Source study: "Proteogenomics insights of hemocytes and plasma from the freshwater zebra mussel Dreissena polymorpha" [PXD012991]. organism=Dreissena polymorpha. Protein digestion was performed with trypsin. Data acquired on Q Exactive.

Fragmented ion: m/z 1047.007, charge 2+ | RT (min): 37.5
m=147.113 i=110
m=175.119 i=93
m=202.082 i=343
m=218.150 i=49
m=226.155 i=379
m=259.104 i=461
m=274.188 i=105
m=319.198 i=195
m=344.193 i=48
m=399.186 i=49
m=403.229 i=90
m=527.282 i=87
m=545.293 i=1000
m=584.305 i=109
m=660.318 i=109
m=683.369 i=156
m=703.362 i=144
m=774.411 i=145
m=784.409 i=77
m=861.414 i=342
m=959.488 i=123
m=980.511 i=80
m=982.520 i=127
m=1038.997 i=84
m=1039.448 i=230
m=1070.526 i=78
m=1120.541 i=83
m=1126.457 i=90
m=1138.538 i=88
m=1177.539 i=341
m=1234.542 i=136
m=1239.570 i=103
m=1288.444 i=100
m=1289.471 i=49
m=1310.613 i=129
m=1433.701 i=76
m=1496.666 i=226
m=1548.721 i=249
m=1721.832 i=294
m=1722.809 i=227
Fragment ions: y1 = 147.113 | b2 = 202.082 | y2 = 218.150 | internal PK = 226.155 | b3 = 259.104 | y3 = 319.198 | internal PETA = 399.186 | y5-H2O = 527.282 | y5 = 545.293 | internal PKGEAT = 584.305 | y6 = 660.318 | y16(2+) = 861.414 | y9 = 1039.448 | y10 = 1138.538 | y11 = 1239.570 | y12 = 1310.613 | b14 = 1433.701 | y14 = 1496.666 | b15 = 1548.721 | y16 = 1721.832
Match: NSGLPKGEATVTYDDPETAK [near certain, 99%]
Formula: C89H141N23O35; Calculated mass: 2091.9960 Da; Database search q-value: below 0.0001; Organism: Dreissena polymorpha; Precursor neutral mass: 2091.999 Da; Order not shown by the fragments: N1-S2, P5-K6, G7-E8, T12-D14, P16-E17